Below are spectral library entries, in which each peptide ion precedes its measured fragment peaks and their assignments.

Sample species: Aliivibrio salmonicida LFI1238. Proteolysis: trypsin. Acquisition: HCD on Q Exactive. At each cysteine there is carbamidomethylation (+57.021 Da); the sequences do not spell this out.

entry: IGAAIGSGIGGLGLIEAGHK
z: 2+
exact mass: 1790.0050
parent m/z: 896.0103
m/z, int, ion
129.1023, 197, y1-H2O+
171.1126, 291, b2+
183.1127, 170, 
183.1491, 153, 
197.1283, 150, 
200.1029, 302, internal GAA
211.1441, 116, 
233.1643, 107, 
242.1496, 614, b3+
268.1654, 138, 
284.1726, 98, y2+
285.1918, 596, a4+
313.1867, 999, b4+
330.1809, 730, 
341.1941, 140, y3+
348.1918, 147, 
370.2081, 145, 
381.2495, 187, 
398.2756, 280, a5+
412.2304, 290, y4+
426.2704, 112, b5+
439.2293, 95, 
541.2726, 223, y5+
609.3350, 142, b8-H2O+
627.3447, 108, b8+
652.2711, 120, 
654.3557, 124, y6+
666.8140, 131, 
824.4609, 261, y8+
994.5676, 178, y10+
1051.5886, 757, y11+
1164.6740, 114, y12+
1221.6967, 242, y13+
1268.6208, 478, 
1308.7281, 195, y14+
1332.6201, 473, 
1347.7361, 124, y15-H2O+
1365.7491, 729, y15+
1478.8372, 108, y16+
1479.8354, 109, y16+ iso1
Certainty: secure, 99%